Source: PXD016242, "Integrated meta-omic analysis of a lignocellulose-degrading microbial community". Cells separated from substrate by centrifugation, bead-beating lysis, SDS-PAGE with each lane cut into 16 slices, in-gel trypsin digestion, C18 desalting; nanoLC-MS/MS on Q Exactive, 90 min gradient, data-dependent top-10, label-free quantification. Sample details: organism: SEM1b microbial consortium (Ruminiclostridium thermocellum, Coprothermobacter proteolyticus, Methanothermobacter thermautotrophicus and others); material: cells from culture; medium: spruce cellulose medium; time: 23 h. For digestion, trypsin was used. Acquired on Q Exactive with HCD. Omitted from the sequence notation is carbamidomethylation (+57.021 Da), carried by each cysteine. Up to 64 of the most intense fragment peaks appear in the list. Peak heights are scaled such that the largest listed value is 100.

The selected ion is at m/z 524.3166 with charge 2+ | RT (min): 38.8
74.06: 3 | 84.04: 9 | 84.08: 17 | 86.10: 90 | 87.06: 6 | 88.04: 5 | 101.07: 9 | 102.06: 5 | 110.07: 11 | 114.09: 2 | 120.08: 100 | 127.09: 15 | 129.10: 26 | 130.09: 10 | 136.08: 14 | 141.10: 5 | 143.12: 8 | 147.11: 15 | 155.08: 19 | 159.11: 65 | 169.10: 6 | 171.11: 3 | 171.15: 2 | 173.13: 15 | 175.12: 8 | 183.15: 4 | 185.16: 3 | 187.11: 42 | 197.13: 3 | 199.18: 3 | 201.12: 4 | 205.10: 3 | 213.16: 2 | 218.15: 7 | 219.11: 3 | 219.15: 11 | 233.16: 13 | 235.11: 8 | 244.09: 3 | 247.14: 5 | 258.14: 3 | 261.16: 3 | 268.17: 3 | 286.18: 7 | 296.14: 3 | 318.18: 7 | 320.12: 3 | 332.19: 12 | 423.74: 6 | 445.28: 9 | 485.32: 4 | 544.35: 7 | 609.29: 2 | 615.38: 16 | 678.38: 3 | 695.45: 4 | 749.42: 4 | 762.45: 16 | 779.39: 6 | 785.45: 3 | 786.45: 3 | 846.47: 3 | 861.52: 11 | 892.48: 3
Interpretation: SVVFAVLGQK
Est. probability: 0.99
Modifications: none
Calculated monoisotopic mass: 1046.6124 Da
Measured neutral mass: 1046.619 Da
Order taken from the database: S1-V2, G8-Q9
Fragment matches: 84.04 is immonium Q-NH3, 84.08 is immonium K-NH3, 86.10 is immonium L/I, 101.07 is immonium Q, 120.08 is immonium F, 129.10 is y1-H2O, 130.09 is y1-NH3, 143.12 is int. AV-CO, 147.11 is y1, 159.11 is a2, 169.10 is b2-H2O, 171.11 is int. AV, 185.16 is int. VL-CO, 187.11 is b2, 213.16 is int. VL, 219.11 is int. FA, 219.15 is int. VF-CO, 247.14 is int. VF, 258.14 is y2-NH3, 268.17 is b3-H2O, 286.18 is b3, 318.18 is int. VFA, 332.19 is y3, 445.28 is y4, 544.35 is y5, 615.38 is y6, 762.45 is y7, 861.52 is y8